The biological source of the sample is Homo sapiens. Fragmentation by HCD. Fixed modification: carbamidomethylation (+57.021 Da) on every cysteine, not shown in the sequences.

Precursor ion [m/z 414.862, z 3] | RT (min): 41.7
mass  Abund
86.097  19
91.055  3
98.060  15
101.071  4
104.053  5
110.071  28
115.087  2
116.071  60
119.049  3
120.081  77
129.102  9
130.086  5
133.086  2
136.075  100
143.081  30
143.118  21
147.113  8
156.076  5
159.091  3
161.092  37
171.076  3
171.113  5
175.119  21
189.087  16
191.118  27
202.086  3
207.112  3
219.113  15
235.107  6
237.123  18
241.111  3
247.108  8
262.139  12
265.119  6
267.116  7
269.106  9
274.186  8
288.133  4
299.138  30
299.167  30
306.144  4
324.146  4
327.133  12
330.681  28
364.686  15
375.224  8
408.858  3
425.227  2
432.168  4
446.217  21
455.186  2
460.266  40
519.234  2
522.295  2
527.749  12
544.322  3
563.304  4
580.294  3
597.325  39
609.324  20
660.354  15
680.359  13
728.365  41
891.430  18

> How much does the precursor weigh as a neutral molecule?
It comes to 1241.564 Da, via (m/z − 1.00728) × 3.

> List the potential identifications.
TSYYMHWVR - 99%

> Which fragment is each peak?
104.053 immonium M
110.071 immonium H
136.075 immonium Y
159.091 immonium W
161.092 a2
171.076 b2-H2O
175.119 y1
189.087 b2
241.111 int(MH-CO)
269.106 int(MH)
274.186 y2
299.138 int(YY-CO)
299.167 y4²⁺
324.146 int(HW)
327.133 int(YY)
364.686 y5²⁺
408.858 precursor-H2O³⁺
432.168 int(YMH)
446.217 y6²⁺
455.186 int(MHW)
460.266 y3
519.234 y7-NH3²⁺
527.749 y7²⁺
580.294 y4-NH3
597.325 y4
728.365 y5
891.430 y6

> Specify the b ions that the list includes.
b2.

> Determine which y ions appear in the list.
y1, y2, y3, y4, y5, y6 and y7.

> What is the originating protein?
Immunoglobulin heavy variable 1-46 (IGHV1-46, P01743), residues 49 to 57.